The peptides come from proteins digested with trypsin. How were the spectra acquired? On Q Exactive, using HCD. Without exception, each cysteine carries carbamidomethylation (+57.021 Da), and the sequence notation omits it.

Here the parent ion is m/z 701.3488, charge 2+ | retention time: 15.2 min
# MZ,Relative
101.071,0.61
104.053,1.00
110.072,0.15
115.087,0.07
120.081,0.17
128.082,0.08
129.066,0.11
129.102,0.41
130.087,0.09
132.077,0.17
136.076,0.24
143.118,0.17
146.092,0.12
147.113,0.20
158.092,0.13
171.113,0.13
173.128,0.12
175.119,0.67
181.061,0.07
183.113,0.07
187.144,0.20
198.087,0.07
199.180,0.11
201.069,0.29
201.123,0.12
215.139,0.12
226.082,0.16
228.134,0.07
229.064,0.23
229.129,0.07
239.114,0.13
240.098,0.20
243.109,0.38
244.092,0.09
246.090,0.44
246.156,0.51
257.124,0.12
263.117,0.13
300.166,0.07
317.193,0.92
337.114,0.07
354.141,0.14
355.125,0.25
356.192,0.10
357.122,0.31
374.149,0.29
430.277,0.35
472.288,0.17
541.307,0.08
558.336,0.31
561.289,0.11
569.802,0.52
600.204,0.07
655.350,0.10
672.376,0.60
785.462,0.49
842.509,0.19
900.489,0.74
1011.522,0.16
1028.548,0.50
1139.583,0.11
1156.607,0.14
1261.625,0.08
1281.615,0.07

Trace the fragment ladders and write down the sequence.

Neutral mass 1400.683 Da (precursor m/z 701.3488, 2+).

Series: y; read from: C-terminus; start: water plus a proton (19.018):
y1 175.119: +156.101 = R
y2 246.156: +71.037 = A
y3 317.193: +71.037 = A
y4 430.277: +113.084 = L/I
y5 558.336: +128.059 = Q
y6 672.376: +114.040 = N
y7 785.462: +113.086 = L/I
y8 900.489: +115.027 = D
y9 1028.548: +128.059 = Q
y10 1156.607: +128.059 = Q
From the final y ion to the whole peptide (MH+): 245.08 = a gap that fits M + N (order open)

Take a proton (1.007) as the start and read the b series from the N-terminus:
b2 246.090: +245.083 = a gap that fits M + N (order open)
b3 374.149: +128.059 = Q

Partial sequence: [245.083 Da]QQDLNQLAAR. Leu and Ile weigh the same, so both are written L.

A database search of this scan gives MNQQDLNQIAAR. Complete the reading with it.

245.083 = MN (calculated 245.083)
Peptide mass: 1400.683 Da (calculated).

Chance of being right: 99%
Explained peaks:
- immonium Q, 101.071
- immonium M, 104.053
- y1-NH3, 158.092
- y1, 175.119
- internal-LN, 228.134
- b2-NH3, 229.064
- y2-NH3, 229.129
- internal-NQ, 243.109
- internal-QD, 244.092
- b2, 246.090
- y2, 246.156
- internal-QQ, 257.124
- y3-NH3, 300.166
- y3, 317.193
- internal-LNQ, 356.192
- b3-NH3, 357.122
- b3, 374.149
- y4, 430.277
- y5-NH3, 541.307
- y5, 558.336
- y10-H2O^2, 569.802
- b5-NH3, 600.204
- y6-NH3, 655.350
- y6, 672.376
- y7, 785.462
- y8, 900.489
- y9-NH3, 1011.522
- y9, 1028.548
- y10-NH3, 1139.583
- y10, 1156.607